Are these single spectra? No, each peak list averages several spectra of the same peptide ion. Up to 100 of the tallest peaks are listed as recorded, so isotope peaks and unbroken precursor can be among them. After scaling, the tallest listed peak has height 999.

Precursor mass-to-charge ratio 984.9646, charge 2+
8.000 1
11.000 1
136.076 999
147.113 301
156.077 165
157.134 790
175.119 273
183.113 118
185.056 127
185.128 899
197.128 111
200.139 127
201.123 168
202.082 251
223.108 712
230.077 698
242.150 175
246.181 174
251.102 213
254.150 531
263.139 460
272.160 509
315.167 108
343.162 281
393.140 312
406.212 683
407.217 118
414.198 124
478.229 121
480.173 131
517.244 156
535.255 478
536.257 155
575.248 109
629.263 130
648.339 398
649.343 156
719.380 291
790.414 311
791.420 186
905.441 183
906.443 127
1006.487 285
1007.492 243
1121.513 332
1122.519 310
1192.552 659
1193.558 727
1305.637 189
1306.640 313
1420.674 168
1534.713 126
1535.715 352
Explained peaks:
ion	m/z
y1 +K	147.113
y2 +V	246.181
y3 +C[Carbamidomethyl]	406.212
y4 +E	535.255
y5 +L	648.339
y6 +A	719.380
y7 +A	790.414
y8 +D	905.441
y9 +T	1006.487
y10 +D	1121.513
y11 +A	1192.552
y12 +I	1305.637
y13 +N[Deamidated]	1420.674
y14 +N	1534.713
b2 +AL	185.128
b3 +S	272.160
y4-H2O	517.244
b3-H2O	254.150
a2	157.134
int(LS-H2O)	183.113
int(LS)	201.123
int(NN[Deamidated]-CO)	202.082
int(SY-CO)	223.108
int(NN[Deamidated])	230.077
int(SY)	251.102
int(NN[Deamidated]I)	343.162
int(YNN[Deamidated])	393.140
int(NN[Deamidated]IA)	414.198
int(LSYN)	478.229
int(SYNN[Deamidated])	480.173
imm. Y	136.076
y3 iso1	407.217
y4 iso1	536.257
y5 iso1	649.343
y7 iso1	791.420
y8 iso1	906.443
y9 iso1	1007.492
y10 iso1	1122.519
y11 iso1	1193.558
Candidate: ALSYNN[Deamidated]IADTDAALEC[Carbamidomethyl]VK
Estimated probability: 80%
Close rivals: ALSYN[Deamidated]NIADTDAALEC[Carbamidomethyl]VK (prob. 15%)
From protein: Bifunctional purine biosynthesis protein PurH (purH, P15639); Residues: 259-276; Protein's organism: Escherichia coli

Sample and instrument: Sample from Escherichia coli. MS/MS fragmentation: HCD.